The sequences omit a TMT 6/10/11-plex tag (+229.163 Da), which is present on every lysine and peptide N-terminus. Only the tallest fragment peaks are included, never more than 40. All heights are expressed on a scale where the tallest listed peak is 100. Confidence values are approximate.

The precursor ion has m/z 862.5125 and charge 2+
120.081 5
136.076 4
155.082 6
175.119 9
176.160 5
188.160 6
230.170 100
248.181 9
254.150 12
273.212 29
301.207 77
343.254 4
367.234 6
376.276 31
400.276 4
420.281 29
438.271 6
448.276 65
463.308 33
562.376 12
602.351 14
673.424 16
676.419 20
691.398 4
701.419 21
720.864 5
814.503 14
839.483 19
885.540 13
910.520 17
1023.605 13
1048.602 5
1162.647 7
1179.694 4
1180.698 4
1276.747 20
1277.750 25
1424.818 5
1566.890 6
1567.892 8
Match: AFPGVLAYNVSK
Match confidence: almost certain, 99%
Explained intensity: 90%; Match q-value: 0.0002; Observed mass: 1723.010 Da; Residues the ladder does not order: none
Assigned peaks:
120.081 5 F immonium
136.076 4 Y immonium
155.082 6 int(PG)
175.119 9 ?
176.160 5 ?
188.160 6 ?
230.170 100 whole tag
248.181 9 ?
254.150 12 int(PGV)
273.212 29 a1
301.207 77 b1
343.254 4 ?
367.234 6 int(PGVL)
376.276 31 y1
400.276 4 ?
420.281 29 a2
438.271 6 int(PGVLA)
448.276 65 b2
463.308 33 y2
562.376 12 y3
602.351 14 b4
673.424 16 a5
676.419 20 y4
691.398 4 ?
701.419 21 b5
720.864 5 ?
814.503 14 b6
839.483 19 y5
885.540 13 b7
910.520 17 y6
1023.605 13 y7
1048.602 5 b8
1162.647 7 b9
1179.694 4 y9
1180.698 4 y9 isotope
1276.747 20 y10
1277.750 25 y10 isotope
1424.818 5 ?
1566.890 6 ?
1567.892 8 ?

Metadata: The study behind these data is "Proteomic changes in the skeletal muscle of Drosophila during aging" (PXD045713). Species of origin: Drosophila melanogaster. The sample: run type: fraction series; strain: w1118; material: thorax (skeletal muscle), male; mixed conditions: age 1 week and 8 weeks; fraction: 15. Enzyme used for proteolysis: trypsin. MS2 spectra: HCD, acquired on Orbitrap Fusion.